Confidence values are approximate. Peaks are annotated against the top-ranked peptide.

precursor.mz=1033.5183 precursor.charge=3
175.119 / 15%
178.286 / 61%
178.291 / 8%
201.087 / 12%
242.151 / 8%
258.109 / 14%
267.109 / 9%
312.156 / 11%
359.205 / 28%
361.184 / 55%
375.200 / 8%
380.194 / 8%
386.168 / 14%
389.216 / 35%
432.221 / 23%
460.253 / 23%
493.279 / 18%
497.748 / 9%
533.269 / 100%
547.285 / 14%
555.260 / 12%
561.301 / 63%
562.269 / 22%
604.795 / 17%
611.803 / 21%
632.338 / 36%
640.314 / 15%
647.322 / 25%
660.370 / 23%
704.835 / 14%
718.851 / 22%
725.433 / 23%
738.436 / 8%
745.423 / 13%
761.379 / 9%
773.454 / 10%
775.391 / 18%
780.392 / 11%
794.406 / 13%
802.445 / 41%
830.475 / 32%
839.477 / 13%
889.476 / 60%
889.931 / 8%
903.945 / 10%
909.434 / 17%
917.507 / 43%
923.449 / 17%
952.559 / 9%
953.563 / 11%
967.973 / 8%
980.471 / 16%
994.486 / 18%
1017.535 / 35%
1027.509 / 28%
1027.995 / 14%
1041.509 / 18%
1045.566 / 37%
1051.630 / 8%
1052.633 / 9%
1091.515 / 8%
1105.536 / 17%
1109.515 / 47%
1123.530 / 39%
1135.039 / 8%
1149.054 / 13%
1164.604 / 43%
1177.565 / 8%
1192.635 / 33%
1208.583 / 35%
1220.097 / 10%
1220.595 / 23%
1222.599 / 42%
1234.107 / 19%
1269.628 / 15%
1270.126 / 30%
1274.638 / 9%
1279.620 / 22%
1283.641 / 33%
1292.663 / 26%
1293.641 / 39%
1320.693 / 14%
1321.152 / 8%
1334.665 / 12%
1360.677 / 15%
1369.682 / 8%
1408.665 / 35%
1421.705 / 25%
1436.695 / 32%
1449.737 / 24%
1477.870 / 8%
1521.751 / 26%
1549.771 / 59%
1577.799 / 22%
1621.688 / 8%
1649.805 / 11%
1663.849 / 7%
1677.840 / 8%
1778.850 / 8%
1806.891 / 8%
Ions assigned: 175.119 = y(1) +R, 361.184 = y(3) +GE, 432.221 = y(4) +A, 533.269 = y(5) +T, 632.338 = y(6) +V, 745.423 = y(7) +L, 802.445 = y(8) +G, 889.476 = y(9) +S, 1017.535 = y(10) +Q, 1164.604 = y(11) +F, 1292.663 = y(12) +Q, 1421.705 = y(13) +E, 267.109 = b(2) +HE, 380.194 = b(3) +I, 493.279 = b(4) +I, 794.406 = b(7) +SE[Methyl]A, 923.449 = b(8) +E, 994.486 = b(9) +A, 497.748 = b(9) 2+, 1123.530 = b(10) +E, 562.269 = b(10) 2+, 1222.599 = b(11) +V, 611.803 = b(11) 2+, 1293.641 = b(12) +A, 647.322 = b(12) 2+, 1436.695 = b(13) +E[Methyl], 718.851 = b(13) 2+, 1549.771 = b(14) +I, 775.391 = b(14) 2+, 1677.840 = b(15) +Q, 1806.891 = b(16) +E, 903.945 = b(16) 2+, 967.973 = b(17) 2+ +Q, 1041.509 = b(18) 2+ +F, 1105.536 = b(19) 2+ +Q, 1149.054 = b(20) 2+ +S, 1177.565 = b(21) 2+ +G, 1234.107 = b(22) 2+ +L, 1283.641 = b(23) 2+ +V, 1369.682 = b(25) 2+ +TA, 1360.677 = b(25)-H2O 2+, 1027.509 = precursor-H2O 3+, 201.087 = int AE, 242.151 = int IQ, 258.109 = int QE, 386.168 = int QEQ
First choice: HEIISE[Methyl]AEAEVAE[Methyl]IQEQFQSGLVTAGER, probability 0.55; alternatively HEIISEAE[Methyl]AEVAE[Methyl]IQEQFQSGLVTAGER, probability 0.25
The site of the modification is ambiguous.

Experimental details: The sample was taken from Escherichia coli. Sample details: fraction: peptide SEC fraction 6. Protein digestion was performed with trypsin. The peptide ions were fragmented by HCD; the mass spectrometer was Orbitrap Fusion Lumos.